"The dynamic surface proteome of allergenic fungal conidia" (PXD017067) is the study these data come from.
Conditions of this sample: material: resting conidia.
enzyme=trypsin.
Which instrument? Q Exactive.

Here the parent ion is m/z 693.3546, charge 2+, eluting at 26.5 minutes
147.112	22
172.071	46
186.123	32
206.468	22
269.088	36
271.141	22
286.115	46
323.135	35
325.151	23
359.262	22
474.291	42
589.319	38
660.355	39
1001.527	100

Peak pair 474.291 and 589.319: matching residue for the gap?
Taking the difference yields 115.028, in agreement with asparagine (N) with deamidation, residue mass 115.027.

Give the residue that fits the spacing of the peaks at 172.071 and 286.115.
Difference 114.044, in line with asparagine (N) (residue mass 114.043).

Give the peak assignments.
y1	147.112
y3	359.262
y4	474.291
y5	589.319
y6	660.355
y10	1001.527
b2	172.071
b3	286.115
b3-NH3	269.088
NGV internal	271.141

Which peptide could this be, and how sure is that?
GNNVANGVAN[Deamidated]DVLK, probability 0.98

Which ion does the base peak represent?
The identity of the m/z 1001.527 peak is y10: the last 10 residues (ANGVANDVLK), charge 1+.

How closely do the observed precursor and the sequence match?
Theory gives m/z 693.3546; the error is then 0.0 ppm.